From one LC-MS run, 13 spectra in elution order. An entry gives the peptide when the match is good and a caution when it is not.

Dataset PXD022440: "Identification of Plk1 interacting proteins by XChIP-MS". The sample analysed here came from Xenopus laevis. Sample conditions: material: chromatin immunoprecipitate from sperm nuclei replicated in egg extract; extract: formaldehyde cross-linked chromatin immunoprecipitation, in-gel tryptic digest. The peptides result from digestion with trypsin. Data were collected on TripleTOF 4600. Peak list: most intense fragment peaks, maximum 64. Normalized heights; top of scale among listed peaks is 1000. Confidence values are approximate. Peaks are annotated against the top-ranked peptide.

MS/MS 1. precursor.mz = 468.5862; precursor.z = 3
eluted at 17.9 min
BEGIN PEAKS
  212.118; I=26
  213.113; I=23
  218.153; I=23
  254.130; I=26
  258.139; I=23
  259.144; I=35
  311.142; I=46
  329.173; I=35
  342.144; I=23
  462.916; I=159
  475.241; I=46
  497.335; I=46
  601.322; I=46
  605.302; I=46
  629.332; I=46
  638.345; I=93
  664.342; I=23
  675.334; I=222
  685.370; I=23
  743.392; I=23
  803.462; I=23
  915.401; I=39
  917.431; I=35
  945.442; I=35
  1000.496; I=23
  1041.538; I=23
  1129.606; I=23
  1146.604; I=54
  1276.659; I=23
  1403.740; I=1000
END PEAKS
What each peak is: 218.153 is y2; 675.334 is y6; 1146.604 is y10; 601.322 is b5; 629.332 is b11^2; 462.916 is parent-NH3^3; 1403.740 is parent
Call: KEETLKAEEQAK (prob. 85%)

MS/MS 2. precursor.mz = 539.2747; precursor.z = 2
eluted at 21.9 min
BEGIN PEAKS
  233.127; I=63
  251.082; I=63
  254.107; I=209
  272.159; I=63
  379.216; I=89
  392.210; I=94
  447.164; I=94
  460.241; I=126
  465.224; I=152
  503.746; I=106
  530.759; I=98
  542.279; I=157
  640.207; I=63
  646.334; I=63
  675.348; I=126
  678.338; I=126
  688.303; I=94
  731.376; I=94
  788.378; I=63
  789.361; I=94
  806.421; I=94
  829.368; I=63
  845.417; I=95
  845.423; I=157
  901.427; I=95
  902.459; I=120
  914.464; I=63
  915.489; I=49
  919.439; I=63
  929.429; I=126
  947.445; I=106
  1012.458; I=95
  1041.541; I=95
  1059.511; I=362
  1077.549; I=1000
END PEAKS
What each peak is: no ion series assigned
Call: unassigned

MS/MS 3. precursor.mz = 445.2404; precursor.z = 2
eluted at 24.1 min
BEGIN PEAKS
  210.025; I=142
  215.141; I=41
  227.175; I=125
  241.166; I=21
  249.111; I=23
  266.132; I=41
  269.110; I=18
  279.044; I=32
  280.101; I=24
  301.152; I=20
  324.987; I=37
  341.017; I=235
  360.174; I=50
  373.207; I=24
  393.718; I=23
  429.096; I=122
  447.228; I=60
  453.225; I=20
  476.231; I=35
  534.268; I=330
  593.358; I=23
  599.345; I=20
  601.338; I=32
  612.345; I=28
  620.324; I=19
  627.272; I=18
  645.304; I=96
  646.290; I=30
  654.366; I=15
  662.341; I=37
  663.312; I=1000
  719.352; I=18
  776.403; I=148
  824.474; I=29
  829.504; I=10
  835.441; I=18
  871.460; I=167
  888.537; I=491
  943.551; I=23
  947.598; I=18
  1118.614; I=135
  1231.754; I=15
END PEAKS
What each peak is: 447.228 is y4; 534.268 is y5; 663.312 is y6; 776.403 is y7; 227.175 is b2; 645.304 is y6-H2O; 646.290 is y6-NH3
Call: LLESSGQR (prob. 85%)

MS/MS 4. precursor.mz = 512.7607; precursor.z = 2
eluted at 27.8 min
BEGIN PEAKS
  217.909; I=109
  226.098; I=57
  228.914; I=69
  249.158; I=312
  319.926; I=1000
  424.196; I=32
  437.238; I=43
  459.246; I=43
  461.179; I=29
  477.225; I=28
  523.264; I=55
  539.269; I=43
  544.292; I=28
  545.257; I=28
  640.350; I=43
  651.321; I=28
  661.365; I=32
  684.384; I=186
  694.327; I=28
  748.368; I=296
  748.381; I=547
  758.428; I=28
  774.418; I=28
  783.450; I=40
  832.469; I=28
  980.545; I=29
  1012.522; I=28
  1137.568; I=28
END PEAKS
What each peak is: no ion series assigned
Call: no peptide assigned

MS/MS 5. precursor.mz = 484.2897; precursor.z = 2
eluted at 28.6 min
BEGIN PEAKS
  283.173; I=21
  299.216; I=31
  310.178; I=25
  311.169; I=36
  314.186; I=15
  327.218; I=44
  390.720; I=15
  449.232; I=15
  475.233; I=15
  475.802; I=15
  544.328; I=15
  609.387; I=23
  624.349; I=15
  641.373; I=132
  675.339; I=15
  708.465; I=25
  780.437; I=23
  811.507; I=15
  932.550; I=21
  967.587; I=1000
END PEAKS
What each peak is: 544.328 is y6; 641.373 is y7; 327.218 is b3; 314.186 is y3-NH3; 624.349 is y7-NH3; 780.437 is y8-NH3; 299.216 is a3
Call: GIRPGGVVGR (prob. 60%)

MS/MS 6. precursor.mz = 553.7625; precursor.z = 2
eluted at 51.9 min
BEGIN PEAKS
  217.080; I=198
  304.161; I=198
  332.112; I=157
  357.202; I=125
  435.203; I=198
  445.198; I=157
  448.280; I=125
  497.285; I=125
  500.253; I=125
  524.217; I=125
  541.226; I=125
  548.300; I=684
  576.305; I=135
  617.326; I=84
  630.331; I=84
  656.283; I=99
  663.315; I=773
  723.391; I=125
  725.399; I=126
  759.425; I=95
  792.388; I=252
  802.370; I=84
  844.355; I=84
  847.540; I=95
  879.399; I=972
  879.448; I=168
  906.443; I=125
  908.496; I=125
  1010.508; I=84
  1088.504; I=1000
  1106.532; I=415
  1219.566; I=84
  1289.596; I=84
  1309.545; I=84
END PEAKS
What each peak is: no ion series assigned
Call: no reliable match

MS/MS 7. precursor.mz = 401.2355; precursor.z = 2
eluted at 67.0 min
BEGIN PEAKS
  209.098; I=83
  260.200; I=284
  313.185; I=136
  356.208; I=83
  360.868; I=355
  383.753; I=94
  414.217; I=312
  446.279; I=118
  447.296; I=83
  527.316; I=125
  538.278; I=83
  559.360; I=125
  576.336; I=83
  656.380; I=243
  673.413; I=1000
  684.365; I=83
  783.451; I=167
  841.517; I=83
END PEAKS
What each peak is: 260.200 is y2; 446.279 is y3; 559.360 is y4; 673.413 is y5; 656.380 is y5-NH3; 414.217 is int. NLW
Call: GANLWIK (prob. 90%)

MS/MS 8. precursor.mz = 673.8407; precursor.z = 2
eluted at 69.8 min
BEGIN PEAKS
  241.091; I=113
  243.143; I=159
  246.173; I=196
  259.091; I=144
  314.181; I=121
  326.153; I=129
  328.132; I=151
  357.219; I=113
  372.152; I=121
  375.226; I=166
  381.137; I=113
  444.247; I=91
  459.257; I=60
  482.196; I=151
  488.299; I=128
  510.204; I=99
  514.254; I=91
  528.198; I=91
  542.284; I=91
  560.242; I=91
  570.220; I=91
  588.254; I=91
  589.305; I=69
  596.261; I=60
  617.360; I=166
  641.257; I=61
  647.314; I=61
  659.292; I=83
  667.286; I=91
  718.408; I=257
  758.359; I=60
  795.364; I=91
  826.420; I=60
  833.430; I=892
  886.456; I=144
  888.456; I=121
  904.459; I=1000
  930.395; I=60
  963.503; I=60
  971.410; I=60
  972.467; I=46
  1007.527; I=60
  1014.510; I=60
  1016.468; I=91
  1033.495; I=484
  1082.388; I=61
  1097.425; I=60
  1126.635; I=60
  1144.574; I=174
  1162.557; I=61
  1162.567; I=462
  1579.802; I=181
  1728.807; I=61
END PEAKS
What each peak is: 833.430 is y6; 904.459 is y7; 1033.495 is y8; 1162.557 is y9; 514.254 is b5; 886.456 is y7-H2O; 1016.468 is y8-NH3
Call: ALEEAC[+57.0215]ELKQR (prob. 75%)

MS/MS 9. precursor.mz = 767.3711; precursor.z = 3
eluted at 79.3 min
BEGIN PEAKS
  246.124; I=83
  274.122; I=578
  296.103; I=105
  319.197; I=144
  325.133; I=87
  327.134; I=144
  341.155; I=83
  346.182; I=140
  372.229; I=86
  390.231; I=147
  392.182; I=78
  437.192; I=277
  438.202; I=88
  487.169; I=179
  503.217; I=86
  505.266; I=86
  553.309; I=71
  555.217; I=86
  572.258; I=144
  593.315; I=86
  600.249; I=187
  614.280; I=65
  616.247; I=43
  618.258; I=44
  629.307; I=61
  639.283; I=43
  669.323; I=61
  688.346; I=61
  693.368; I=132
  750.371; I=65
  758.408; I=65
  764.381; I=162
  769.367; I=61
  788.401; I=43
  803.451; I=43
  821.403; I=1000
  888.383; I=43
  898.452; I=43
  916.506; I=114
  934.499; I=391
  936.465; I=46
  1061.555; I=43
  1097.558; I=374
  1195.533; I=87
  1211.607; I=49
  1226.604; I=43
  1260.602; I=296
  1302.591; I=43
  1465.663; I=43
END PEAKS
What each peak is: no ion series assigned
Call: unknown
Some peaks fit a peptide that may have been co-isolated: LC[+57.0215]YYIGATSDAATK (2+), giving 274.122 is b2; 319.197 is y3; 600.249 is b4; 764.381 is y8; 821.403 is y9; 1260.602 is y12

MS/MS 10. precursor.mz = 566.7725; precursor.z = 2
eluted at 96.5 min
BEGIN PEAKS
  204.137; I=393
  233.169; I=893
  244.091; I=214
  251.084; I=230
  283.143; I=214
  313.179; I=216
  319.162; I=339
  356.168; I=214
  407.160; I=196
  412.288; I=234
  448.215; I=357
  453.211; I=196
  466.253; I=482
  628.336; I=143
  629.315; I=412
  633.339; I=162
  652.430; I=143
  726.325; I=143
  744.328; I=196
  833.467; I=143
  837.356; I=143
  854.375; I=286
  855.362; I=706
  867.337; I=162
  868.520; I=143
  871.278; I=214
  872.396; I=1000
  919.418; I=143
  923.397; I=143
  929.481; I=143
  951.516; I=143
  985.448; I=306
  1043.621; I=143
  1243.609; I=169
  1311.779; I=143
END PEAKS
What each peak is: no ion series assigned
Call: not identified

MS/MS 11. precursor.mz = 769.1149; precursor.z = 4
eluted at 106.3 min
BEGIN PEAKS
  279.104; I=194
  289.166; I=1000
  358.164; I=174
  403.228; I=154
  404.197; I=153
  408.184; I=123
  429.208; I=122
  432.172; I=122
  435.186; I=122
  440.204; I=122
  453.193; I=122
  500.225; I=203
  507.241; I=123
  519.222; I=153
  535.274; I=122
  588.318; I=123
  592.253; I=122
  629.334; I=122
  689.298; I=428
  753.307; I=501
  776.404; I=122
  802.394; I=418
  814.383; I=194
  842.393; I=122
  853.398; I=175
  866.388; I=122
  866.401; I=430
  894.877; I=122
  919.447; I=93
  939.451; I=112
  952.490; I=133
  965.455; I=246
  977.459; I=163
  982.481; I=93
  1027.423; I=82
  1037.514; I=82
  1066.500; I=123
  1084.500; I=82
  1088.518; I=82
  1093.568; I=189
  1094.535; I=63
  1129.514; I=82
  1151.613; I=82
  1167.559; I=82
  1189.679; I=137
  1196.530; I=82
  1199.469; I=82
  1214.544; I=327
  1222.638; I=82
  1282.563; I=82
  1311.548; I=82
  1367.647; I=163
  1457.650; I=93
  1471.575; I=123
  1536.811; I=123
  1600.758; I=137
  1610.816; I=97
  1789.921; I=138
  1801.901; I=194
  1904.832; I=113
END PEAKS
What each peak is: no ion series assigned
Call: no confident match

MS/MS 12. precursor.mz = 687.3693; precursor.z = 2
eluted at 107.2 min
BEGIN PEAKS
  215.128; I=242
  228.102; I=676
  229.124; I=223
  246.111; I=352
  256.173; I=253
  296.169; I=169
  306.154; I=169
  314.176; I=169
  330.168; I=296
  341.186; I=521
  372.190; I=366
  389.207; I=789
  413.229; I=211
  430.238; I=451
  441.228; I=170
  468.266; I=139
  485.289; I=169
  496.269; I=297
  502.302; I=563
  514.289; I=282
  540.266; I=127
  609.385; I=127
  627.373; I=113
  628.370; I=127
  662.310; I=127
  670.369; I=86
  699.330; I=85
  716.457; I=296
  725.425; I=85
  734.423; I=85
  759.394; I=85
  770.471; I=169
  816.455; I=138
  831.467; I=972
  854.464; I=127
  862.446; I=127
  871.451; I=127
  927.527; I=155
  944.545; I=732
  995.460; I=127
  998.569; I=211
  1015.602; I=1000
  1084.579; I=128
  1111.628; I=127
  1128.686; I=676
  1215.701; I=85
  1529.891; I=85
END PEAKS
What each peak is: no ion series assigned
Call: no reliable match

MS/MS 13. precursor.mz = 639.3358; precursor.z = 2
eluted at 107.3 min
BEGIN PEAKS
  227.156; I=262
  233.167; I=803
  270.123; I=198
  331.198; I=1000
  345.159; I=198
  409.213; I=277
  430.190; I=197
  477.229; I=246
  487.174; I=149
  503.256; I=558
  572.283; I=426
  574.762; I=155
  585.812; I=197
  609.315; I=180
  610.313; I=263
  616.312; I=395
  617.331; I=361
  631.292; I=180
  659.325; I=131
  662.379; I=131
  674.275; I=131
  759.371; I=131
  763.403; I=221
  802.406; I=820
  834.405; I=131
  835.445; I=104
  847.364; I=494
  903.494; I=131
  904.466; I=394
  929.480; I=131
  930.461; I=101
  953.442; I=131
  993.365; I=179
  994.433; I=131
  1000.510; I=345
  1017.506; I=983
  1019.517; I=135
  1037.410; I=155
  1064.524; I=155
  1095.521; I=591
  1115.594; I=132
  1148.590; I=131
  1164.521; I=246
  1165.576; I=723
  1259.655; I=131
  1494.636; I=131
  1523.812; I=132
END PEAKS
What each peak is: no ion series assigned
Call: unknown